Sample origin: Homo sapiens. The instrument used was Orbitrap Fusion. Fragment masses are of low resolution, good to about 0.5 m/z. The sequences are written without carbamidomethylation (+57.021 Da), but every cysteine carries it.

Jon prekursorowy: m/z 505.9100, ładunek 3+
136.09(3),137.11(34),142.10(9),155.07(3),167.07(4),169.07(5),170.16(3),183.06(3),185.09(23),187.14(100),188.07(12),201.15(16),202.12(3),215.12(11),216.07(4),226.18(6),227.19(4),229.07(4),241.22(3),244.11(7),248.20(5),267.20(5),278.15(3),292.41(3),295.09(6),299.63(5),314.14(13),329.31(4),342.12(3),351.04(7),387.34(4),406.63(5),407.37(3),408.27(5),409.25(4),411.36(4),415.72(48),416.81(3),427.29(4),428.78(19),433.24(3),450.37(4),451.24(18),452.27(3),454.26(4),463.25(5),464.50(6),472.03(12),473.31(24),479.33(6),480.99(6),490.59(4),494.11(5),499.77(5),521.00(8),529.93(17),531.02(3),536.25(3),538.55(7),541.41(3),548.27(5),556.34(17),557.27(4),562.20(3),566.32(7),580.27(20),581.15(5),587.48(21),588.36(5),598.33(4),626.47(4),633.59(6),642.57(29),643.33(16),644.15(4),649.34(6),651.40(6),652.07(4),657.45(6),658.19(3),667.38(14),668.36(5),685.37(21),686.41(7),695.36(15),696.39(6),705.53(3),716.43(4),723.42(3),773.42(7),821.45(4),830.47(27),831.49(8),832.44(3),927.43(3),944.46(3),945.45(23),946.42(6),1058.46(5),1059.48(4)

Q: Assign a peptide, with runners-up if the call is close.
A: DVQDLDGGK[Label:13C(6)15N(2)]EHER[Label:13C(6)15N(4)]
Assignment confidence: 99%

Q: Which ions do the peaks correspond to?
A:
y1	185.09
y2	314.14
y3	451.24
y4	580.27
y5	716.43
y6	773.42
y7	830.47
y7²⁺	415.72
y8	945.45
y8²⁺	473.31
y9	1058.46
y9²⁺	529.93
y10²⁺	587.48
b2	215.12
y1-H2O	167.07
y3-H2O	433.24
y9-H2O²⁺	521.00
a2	187.14
y3 iso1	452.27
y4 iso1	581.15
y7 iso1	831.49
y8 iso1	946.42
y9 iso1	1059.48

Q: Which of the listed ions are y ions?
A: y1, y2, y3, y4, y5, y6, y7, y8, y9 and y10.

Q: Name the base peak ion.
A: m/z 187.14 represents a2, namely the first 2 residues (DV), charge 1+, minus CO.

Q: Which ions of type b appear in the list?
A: b2.